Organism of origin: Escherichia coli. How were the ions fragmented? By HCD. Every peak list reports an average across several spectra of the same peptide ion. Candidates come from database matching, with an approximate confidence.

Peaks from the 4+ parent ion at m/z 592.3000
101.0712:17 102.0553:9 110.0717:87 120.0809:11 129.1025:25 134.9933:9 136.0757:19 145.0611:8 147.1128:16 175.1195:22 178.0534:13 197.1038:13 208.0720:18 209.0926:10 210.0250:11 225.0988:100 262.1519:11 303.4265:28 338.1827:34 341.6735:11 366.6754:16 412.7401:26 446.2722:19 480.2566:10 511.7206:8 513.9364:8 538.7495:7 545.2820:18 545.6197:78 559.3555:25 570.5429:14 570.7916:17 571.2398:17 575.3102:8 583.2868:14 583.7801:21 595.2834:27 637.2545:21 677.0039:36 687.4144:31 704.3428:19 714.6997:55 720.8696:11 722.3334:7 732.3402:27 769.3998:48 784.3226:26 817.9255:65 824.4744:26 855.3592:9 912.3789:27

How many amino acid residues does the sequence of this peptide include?
Residues: 22.

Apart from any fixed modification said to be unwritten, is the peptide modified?
Yes, the peptide bears carbamidomethylation on C12.

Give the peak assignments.
b2 (225.0988), imm H (110.0717), y15+++ (545.6197), y15++ (817.9255), y20+++ (714.6997), y14++ (769.3998), y19+++ (677.0039), b3 (338.1827), y6 (687.4144), b6 (595.2834), b7 (732.3402), y7 (824.4744), y7++ (412.7401), y5 (559.3555), y1 (175.1195), a7 (704.3428), y4 (446.2722), y21++++ M+1 (570.7916), imm Q (101.0712), b7++ (366.6754), y21++++ (570.5429), a2 (197.1038), y2 (262.1519), y13++ (720.8696), imm E (102.0553)

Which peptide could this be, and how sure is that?
SHLAGEHPPAAC(cam)QSVHQIALSR
P(correct): 0.99